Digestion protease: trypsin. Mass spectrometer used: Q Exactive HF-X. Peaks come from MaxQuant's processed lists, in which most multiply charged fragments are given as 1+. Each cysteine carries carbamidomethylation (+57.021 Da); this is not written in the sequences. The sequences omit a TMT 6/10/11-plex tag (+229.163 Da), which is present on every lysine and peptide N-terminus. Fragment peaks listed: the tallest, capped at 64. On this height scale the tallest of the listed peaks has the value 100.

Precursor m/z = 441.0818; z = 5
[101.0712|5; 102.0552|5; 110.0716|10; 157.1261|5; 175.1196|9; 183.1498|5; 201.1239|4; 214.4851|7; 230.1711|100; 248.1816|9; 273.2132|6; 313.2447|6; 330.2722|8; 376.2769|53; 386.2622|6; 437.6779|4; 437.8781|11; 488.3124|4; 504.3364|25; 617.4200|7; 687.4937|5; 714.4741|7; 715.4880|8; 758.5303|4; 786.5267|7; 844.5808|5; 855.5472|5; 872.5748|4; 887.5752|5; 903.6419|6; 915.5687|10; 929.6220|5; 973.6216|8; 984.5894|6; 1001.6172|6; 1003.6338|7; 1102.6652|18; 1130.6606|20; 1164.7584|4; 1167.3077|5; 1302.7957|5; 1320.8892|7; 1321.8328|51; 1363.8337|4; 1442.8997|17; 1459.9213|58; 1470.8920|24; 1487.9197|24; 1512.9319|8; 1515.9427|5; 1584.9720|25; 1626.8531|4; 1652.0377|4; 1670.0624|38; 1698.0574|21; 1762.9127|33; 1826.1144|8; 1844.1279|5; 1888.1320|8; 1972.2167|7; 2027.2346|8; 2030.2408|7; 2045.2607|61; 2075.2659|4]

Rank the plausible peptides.
RKEEEKPLQK (99%)

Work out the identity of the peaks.
m/z 101.0712: immonium Q
m/z 102.0552: immonium E
m/z 230.1711: cleaved tag
m/z 376.2769: y1
m/z 437.6779: precursor-17(5+)
m/z 437.8781: precursor-17(5+) isotope
m/z 504.3364: y2
m/z 617.4200: y3
m/z 714.4741: y4
m/z 844.5808: a3
m/z 855.5472: b3-17
m/z 872.5748: b3
m/z 973.6216: a4
m/z 984.5894: b4-17
m/z 1001.6172: b4
m/z 1102.6652: a5
m/z 1130.6606: b5
m/z 1459.9213: a6
m/z 1470.8920: b6-17
m/z 1487.9197: b6
m/z 1584.9720: b7
m/z 1670.0624: a8
m/z 1698.0574: b8
m/z 1826.1144: b9